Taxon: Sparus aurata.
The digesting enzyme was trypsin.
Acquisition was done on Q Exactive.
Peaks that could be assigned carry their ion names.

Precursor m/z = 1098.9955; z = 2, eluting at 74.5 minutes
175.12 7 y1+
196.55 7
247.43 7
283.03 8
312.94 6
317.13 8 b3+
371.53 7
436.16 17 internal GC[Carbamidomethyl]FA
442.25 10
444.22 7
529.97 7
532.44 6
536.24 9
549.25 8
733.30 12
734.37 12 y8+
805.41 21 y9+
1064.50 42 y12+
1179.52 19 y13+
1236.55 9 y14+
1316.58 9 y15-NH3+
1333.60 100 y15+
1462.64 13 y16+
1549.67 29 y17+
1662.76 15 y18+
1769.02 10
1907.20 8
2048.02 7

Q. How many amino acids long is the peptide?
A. 23 residues in total.

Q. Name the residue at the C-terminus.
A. Arginine (R)

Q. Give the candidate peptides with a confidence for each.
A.
  VGC[Carbamidomethyl]FALSEPGN[Deamidated]GSDAGAASTTAR	near certain, 99%

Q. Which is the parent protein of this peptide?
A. Short-chain specific acyl-CoA dehydrogenase, mitochondrial (ACADS, A0A671XPE7), residues 144 to 166.

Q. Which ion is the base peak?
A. m/z 1333.60 is identified as y15+, representing the last 15 residues (PGNGSDAGAASTTAR), charge 1+.

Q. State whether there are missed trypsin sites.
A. None were missed.

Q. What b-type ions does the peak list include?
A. b3.